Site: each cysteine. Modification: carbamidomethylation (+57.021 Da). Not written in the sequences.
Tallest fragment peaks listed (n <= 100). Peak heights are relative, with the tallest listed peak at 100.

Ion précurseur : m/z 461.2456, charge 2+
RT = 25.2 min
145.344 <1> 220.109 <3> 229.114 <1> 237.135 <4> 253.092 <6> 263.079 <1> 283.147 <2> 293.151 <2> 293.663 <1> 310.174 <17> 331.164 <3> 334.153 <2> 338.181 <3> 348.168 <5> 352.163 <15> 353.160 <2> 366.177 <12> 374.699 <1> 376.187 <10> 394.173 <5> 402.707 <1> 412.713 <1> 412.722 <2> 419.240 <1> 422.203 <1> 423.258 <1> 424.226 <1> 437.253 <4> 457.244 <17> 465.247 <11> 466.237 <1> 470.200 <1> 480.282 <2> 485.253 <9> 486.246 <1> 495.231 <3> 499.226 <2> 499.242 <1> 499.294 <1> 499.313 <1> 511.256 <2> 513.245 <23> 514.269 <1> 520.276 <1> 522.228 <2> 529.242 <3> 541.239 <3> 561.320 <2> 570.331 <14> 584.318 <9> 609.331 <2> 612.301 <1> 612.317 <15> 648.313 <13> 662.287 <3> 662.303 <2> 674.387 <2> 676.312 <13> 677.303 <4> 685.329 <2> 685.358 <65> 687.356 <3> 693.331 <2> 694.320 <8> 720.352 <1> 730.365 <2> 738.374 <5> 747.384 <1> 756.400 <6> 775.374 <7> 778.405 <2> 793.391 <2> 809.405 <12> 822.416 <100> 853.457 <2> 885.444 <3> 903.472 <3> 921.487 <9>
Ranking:
* VHDIFYK: almost certain, 99%
Mods: none; Monoisotopic mass: 920.4756 Da; Mass error: +1.1 ppm; Bonds covered: 6 of 6
Peaks accounted for: 822.416 y6, 685.358 y5, 513.245 internal HDIF, 310.174 y2, 457.244 y3, 352.163 b3, 612.317 b5, 570.331 y4, 366.177 internal HDI, 465.247 b4, 376.187 internal DIF, 584.318 a5, 921.487 precursor, 775.374 b6, 253.092 internal HD, 237.135 b2, 437.253 a4, 293.151 y2-NH3, 334.153 b3-H2O, 747.384 a6, 424.226 internal IFY, 402.707 y6-H2O(2+)

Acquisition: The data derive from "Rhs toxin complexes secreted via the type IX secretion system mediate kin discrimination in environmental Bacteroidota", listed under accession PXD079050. organism=Chryseobacterium nematophagum. Experimental condition: material: culture supernatant (secreted proteins); genotype: wild type; time: overnight culture; extract: TCA precipitation. For digestion, trypsin was used. The instrument used was timsTOF HT.